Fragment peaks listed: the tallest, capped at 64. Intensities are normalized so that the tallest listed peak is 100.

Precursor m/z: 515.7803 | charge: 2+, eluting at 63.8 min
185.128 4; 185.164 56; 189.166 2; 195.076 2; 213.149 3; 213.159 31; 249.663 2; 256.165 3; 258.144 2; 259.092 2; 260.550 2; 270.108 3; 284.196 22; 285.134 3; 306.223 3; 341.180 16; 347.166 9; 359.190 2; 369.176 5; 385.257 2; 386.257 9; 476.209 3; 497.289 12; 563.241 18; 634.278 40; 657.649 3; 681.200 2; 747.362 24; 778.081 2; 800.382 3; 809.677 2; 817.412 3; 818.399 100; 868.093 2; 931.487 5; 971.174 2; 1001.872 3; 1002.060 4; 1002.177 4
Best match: VIAIASEGDR - secure
Elemental formula: C43H75N13O16
Monoisotopic mass: 1029.5455 Da
Error: +0.6 ppm
Bonds covered: 7 of 9
Measured neutral mass: 1029.546 Da
Order not fixed by the main ion series: G8-R10
Fragment ions:
185.128 4 = IA internal; 185.164 56 = a2; 189.166 2 = ?; 195.076 2 = ?; 213.149 3 = ?; 213.159 31 = b2; 249.663 2 = ?; 256.165 3 = AIA internal; 258.144 2 = ?; 259.092 2 = ?; 260.550 2 = ?; 270.108 3 = ?; 284.196 22 = b3; 285.134 3 = ?; 306.223 3 = ?; 341.180 16 = ?; 347.166 9 = y3; 359.190 2 = ?; 369.176 5 = ?; 385.257 2 = ?; 386.257 9 = ?; 476.209 3 = y4; 497.289 12 = ?; 563.241 18 = y5; 634.278 40 = y6; 657.649 3 = ?; 681.200 2 = ?; 747.362 24 = y7; 778.081 2 = ?; 800.382 3 = y8-H2O; 809.677 2 = ?; 817.412 3 = ?; 818.399 100 = y8; 868.093 2 = ?; 931.487 5 = y9; 971.174 2 = ?; 1001.872 3 = ?; 1002.060 4 = ?; 1002.177 4 = ?

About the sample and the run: In terms of species, the sample is from Chlorobaculum tepidum TLS. Sample details: material: whole cell lysate; time: 40 hours post incubation. Digestion enzyme: trypsin. Method used for fragmentation: HCD.